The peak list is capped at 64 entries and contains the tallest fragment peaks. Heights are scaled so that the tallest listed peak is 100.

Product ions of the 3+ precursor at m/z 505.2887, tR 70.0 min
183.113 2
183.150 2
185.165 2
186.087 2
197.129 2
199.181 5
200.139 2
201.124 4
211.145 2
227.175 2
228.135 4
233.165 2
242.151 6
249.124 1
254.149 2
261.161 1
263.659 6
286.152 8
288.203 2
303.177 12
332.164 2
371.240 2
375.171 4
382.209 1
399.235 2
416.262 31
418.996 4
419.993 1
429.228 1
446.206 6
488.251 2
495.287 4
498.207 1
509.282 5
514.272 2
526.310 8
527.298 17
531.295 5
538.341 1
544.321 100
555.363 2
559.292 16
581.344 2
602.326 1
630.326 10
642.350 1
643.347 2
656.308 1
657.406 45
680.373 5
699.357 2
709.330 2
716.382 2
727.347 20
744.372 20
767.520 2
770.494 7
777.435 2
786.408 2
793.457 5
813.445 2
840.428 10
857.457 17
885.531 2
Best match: AGVM(+15.99)ALANLLQIQR
Reliability: almost certain
Modified residues: oxidation on M4
Monoisotopic mass: 1512.8446 Da
Matched intensity: 84%
Source protein: RNA transcription, translation and transport factor protein (RTRAF, Q9Y224)
Precursor neutral mass: 1512.844 Da
Stretches of unproven order: A1-V3, Q13-R14
Identified fragments:
mz,ion
544.32,y4
657.41,y5
416.26,y3
744.37,b8
727.35,b8-NH3
857.46,b9
527.30,y4-NH3
559.29,b6
303.18,y2
630.33,b7
840.43,b9-NH3
286.15,y2-NH3
526.31,y4-H2O
770.49,y6
446.21,b5
242.15,int LQ
199.18,int LL-CO
793.46,b9-CH4SO
531.30,a6
680.37,b8-CH4SO
228.14,b3
375.17,b4
186.09,int AN
227.18,int LL
200.14,a3
716.38,a8
399.24,y3-NH3
332.16,int M(+15.99)AL
382.21,b5-CH4SO

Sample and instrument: Material from Homo sapiens was analysed. Sample details: health: colorectal cancer. Digest: trypsin. Acquired on Q Exactive with HCD.